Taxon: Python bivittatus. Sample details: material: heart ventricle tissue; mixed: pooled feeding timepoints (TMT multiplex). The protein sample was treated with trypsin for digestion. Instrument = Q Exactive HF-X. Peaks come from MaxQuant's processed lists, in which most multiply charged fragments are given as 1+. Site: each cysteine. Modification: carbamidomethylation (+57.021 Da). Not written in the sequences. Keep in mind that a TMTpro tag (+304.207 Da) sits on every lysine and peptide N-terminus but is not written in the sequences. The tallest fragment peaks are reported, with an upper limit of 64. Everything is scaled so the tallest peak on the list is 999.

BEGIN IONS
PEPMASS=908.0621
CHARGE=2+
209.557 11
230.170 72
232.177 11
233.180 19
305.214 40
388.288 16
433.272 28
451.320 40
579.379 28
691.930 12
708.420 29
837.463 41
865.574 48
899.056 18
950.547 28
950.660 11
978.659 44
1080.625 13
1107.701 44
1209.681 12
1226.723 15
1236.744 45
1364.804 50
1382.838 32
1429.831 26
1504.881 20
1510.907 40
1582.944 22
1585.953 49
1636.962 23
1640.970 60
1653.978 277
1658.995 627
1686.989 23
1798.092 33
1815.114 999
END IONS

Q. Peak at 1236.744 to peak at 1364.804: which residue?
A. Subtraction gives 128.060, which matches the residue mass of glutamine (Q) (128.059).

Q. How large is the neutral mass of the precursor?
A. A neutral mass of 1814.110 Da follows from (m/z − 1.00728) × 2.

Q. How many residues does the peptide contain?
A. Residues: 7.

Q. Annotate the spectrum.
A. cleaved tag at 305.214, b1+ at 433.272, y1+ at 451.320, y2+ at 579.379, y6++ at 691.930, y3+ at 708.420, y4+ at 837.463, b2+ at 865.574, prec-H2O++ at 899.056, y5+ at 950.547, a3+ at 950.660, b3+ at 978.659, b4+ at 1107.701, b5+ at 1236.744, b6+ at 1364.804, y6+ at 1382.838, prec+ at 1815.114

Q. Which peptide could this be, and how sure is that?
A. QKIEEQK
How sure: 99%

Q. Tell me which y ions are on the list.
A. y1, y2, y3, y4, y5 and y6.

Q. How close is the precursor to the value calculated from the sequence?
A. The theoretical m/z is 908.0614, which gives an error of +0.7 ppm.